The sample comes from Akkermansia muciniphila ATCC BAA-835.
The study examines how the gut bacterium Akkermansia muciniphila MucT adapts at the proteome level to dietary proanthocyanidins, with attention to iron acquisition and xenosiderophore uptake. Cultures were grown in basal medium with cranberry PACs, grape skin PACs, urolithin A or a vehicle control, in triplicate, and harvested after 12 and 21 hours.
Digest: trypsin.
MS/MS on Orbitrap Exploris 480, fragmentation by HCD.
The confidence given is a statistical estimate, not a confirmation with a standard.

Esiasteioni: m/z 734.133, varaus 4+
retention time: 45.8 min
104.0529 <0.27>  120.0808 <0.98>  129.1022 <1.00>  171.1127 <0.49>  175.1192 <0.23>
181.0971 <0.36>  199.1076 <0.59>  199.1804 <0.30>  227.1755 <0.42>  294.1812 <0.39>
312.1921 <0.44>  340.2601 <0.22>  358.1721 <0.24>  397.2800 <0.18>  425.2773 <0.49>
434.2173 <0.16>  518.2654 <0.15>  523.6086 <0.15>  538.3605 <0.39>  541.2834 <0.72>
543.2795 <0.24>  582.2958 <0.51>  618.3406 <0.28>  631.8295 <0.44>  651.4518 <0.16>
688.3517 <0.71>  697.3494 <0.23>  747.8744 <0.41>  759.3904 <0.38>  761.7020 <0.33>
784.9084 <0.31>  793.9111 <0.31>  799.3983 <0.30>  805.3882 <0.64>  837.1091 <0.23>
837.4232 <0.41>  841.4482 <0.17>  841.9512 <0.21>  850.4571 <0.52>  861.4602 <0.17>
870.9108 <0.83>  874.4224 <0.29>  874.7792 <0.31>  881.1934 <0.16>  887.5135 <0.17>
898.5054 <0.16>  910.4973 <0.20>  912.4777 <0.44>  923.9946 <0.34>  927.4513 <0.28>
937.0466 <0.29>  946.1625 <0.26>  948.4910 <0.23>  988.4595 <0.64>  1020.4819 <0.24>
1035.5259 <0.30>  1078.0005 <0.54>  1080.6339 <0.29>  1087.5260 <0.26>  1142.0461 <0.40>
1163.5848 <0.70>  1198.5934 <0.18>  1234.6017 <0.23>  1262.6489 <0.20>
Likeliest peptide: KNDPEFAKSLLGNATLFVNDAFGTAHR - 90%
Mods: none
Matched intensity: 31%
Bond coverage: 11 of 26
Protein's organism: Akkermansia muciniphila
Neutral mass: 2932.503 Da
Residues the ladder does not order: K1-D3, P4-T15, G23-A25
Assigned peaks: y1 175.1192, y5 541.2834, y5+++ 181.0971, y6 688.3517, y7 759.3904, y8 874.4224, y9 988.4595, y10 1087.5260, y11 1234.6017, b3 358.1721, b15++ 793.9111, b16++ 850.4571, b17++ 923.9946, b25+++ 874.7792, b15-H2O++ 784.9084, b16-H2O++ 841.4482, b16-NH3++ 841.9512, immonium F 120.0808